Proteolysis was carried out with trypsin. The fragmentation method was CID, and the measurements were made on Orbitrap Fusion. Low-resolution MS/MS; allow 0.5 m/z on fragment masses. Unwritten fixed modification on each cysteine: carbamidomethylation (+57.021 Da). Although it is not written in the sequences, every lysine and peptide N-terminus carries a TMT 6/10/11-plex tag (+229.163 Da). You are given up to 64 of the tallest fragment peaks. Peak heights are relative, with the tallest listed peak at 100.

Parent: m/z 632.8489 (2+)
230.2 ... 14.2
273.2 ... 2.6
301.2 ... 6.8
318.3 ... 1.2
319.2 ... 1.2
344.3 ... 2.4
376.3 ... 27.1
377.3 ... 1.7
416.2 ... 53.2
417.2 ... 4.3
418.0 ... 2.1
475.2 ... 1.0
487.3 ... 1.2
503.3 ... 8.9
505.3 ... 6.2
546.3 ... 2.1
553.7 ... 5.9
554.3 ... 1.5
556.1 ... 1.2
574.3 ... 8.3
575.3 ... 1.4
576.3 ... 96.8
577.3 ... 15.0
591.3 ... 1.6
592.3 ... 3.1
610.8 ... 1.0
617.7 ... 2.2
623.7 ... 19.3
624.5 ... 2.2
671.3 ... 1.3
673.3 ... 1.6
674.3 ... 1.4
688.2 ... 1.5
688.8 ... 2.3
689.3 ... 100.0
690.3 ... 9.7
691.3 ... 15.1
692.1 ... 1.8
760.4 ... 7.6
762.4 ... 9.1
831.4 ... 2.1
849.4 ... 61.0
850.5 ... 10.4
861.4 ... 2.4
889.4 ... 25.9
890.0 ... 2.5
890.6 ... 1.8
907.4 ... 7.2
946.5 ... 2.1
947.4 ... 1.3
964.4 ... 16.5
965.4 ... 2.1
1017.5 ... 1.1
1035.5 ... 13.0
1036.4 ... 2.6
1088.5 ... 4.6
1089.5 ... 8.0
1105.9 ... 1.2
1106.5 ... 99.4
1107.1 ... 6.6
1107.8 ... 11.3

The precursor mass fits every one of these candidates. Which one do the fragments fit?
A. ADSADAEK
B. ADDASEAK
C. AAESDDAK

ADSADAEK, labeled A.

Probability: 99%
Peaks accounted for: b5 689.3, y3 576.3, y6 849.4, b2 416.2, y1 376.3, b7 889.4, parent-H2O 2+ 623.7, y7 964.4, y4 691.3, y3 isotope 577.3, y6 isotope 850.5, b5 isotope 690.3, y5 762.4, b3 503.3, b4 574.3, b6 760.4, b1 301.2, y2 505.3, b2 isotope 417.2, a1 273.2, a7 861.4, a4 546.3, y7 isotope 965.4, y7-H2O 946.5, y6-H2O 831.4, y4 isotope 692.1, y1 isotope 377.3, b4 isotope 575.3, b5-H2O 671.3